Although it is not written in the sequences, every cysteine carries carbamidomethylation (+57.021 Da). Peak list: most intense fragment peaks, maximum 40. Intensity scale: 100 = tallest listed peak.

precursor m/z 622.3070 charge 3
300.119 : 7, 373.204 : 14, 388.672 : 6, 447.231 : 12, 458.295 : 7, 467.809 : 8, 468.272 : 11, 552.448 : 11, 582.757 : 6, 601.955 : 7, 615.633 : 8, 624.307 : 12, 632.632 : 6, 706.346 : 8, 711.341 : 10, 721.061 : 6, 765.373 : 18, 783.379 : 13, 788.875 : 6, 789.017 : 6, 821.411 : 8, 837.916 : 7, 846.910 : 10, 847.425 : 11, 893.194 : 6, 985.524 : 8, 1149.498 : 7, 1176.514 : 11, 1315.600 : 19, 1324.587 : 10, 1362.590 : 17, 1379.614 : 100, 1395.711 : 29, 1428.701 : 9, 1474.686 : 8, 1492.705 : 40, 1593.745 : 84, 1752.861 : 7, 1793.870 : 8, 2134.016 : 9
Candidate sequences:
- ATVTLGQAGM[+15.9949]HATYYHK	high, 85%
Modifications: oxidation on M10
Chemical formula: C82H125N23O25S
Mass error: +2.9 ppm
Matched intensity: 57%
Bonds covered: 7 of 16
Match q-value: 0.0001
Source protein: Mitochondrial import receptor subunit TOM40 homolog (Tomm40, Q9QYA2)
Precursor neutral mass: 1863.899 Da
Peptide ends: one end was not made by the enzyme
Order not shown by the fragments: G6-A12, T13-Y14, Y15-K17
Assigned peaks: 373.204 = b4, 447.231 = y3, 711.341 = y5, 788.875 = y14-NH3++, 837.916 = y15-H2O++, 846.910 = y15++, 1176.514 = y10-H2O, 1362.590 = y12-NH3, 1379.614 = y12, 1428.701 = y13-CH4SO, 1474.686 = y13-H2O, 1492.705 = y13, 1593.745 = y14, 1793.870 = y16

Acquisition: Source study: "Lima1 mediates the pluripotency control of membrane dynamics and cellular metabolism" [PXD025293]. The sample derives from Mus musculus. Protease for the digest: trypsin. Instrument of acquisition: timsTOF Pro. The software merged each recognised isotope cluster into one peak at charge 1.